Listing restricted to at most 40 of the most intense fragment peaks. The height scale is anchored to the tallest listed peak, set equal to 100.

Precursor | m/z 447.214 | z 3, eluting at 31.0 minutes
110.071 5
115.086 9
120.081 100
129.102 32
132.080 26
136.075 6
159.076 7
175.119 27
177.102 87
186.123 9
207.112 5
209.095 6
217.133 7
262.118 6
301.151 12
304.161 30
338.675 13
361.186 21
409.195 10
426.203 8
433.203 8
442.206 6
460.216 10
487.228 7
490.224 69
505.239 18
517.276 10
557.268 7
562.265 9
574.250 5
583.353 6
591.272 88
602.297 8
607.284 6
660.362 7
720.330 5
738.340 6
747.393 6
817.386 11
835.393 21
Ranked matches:
1. [Carbamidomethyl]-FGKDPFTGEER [moderate, 70%]
Assignments: {"120.081": "Imm-F", "591.272": "y5", "177.102": "a1", "490.224": "y4", "304.161": "y2", "175.119": "y1", "835.393": "y7", "505.239": "b4", "301.151": "internal GKD", "817.386": "y7-H2O", "409.195": "y7-H2O^2", "186.123": "internal GK", "602.297": "b5", "433.203": "y3", "159.076": "internal TG", "487.228": "b4-H2O", "738.340": "y6", "262.118": "b2", "574.250": "y5-NH3", "720.330": "y6-H2O"}

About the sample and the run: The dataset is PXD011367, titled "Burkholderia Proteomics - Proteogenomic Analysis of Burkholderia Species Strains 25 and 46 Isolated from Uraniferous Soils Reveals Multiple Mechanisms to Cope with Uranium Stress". Sample organism: Burkholderia sp. H5.7(2011). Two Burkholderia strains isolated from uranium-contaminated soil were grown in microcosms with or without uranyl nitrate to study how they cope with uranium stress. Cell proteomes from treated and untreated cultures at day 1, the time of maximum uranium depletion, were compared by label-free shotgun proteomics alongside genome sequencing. Conditions of this sample: strain: SRS-46; genome: SAMN08567954; material: cells; treatment: uranyl nitrate; dose: 1000 µM uranium; time: 1 day; medium: 4 M medium with 0.04% yeast extract. The digestion used trypsin. The instrument in this experiment was Q Exactive.